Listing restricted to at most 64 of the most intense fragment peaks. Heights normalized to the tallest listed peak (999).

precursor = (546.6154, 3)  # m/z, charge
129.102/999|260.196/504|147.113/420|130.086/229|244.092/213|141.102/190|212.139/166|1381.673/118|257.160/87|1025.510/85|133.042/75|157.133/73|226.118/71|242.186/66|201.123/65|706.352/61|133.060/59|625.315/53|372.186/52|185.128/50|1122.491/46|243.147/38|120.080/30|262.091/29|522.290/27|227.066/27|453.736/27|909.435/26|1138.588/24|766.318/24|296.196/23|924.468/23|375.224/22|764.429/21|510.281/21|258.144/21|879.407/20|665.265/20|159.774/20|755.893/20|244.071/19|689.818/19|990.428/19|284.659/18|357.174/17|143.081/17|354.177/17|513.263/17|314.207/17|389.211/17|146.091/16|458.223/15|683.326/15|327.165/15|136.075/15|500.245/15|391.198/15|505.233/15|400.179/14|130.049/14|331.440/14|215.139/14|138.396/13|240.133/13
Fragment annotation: y1 +K 147.113, y2 +L 260.196, y3 +D 375.224, y4 +F 522.290, y6 +NK 764.429, y7 +C[Carbamidomethyl] 924.468, y8 +T 1025.510, y8 2+ 513.263, y9 +L 1138.588, y11 +DQ 1381.673, b2 +[Carbamidomethyl]-AK 257.160, b3 +D 372.186, b4 +Q 500.245, b11 2+ 689.818, y1-H2O 129.102, y1-NH3 130.086, y2-H2O 242.186, y10-NH3 2+ 625.315, b2-NH3 240.133, b2-H2O 2+ 120.080, b3-H2O 354.177, int DQL 357.174, int KFD 391.198, int DQLT 458.223, imm(C(cam)) 133.042
Plausible peptides:
1. [Carbamidomethyl]-AKDQLTC[Carbamidomethyl]NKFDLK	0.50
2. AK[Carbamidomethyl]DQLTC[Carbamidomethyl]NKFDLK	0.20
Neutral mass: 1636.824 Da

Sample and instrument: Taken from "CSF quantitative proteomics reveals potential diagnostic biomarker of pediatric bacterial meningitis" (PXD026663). The sample analysed here came from Homo sapiens. Experimental condition: material: cerebrospinal fluid. The digesting enzyme was trypsin. Acquisition instrument: Q Exactive. The software merged each recognised isotope cluster into one peak at charge 1.